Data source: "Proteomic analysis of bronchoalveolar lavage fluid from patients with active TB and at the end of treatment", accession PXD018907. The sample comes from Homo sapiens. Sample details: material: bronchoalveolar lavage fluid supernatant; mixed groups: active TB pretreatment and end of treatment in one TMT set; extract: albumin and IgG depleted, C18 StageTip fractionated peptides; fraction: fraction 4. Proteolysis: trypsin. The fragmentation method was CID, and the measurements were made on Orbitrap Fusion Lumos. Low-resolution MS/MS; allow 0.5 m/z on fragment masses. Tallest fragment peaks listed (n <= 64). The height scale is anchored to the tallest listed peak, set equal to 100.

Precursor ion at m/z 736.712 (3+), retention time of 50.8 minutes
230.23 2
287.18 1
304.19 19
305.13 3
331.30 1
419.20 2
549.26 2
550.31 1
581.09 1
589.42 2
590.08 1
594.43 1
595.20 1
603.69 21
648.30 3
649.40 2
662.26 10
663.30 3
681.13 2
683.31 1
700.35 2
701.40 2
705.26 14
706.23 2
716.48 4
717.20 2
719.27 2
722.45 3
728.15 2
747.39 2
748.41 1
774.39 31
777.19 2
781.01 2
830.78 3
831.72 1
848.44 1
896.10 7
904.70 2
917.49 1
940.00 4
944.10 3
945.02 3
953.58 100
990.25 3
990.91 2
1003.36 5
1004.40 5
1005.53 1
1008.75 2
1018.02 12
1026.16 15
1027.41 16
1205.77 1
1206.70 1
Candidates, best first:
1. (tmt)-TSMVVTK(tmt)PEDNEDER, 99%
Modified residues: a TMT 6/10/11-plex tag on the N-terminus and a TMT 6/10/11-plex tag on K7
Formula: C86[13C]8H156N22[15N]2O34S
Calculated monoisotopic mass: 2207.1146 Da
Matched intensity: 35%
Backbone bonds with an ion: 8 of 14
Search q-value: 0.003
Measured neutral mass: 2207.114 Da
Peptide ends: one end was not made by the enzyme
Peak identities: b(10)^2 (774.39), b(7)^2 (603.69), y(2) (304.19), y(5) (662.26), y(13)^2 (896.10), y(8) (1003.36), b(9)^2 (716.48), y(10)-H2O^2 (722.45), y(5) 13C (663.30), b(4) (648.30), b(13)-H2O^2 (944.10), b(3) (549.26), b(5) (747.39), b(5) 13C (748.41), b(3) 13C (550.31)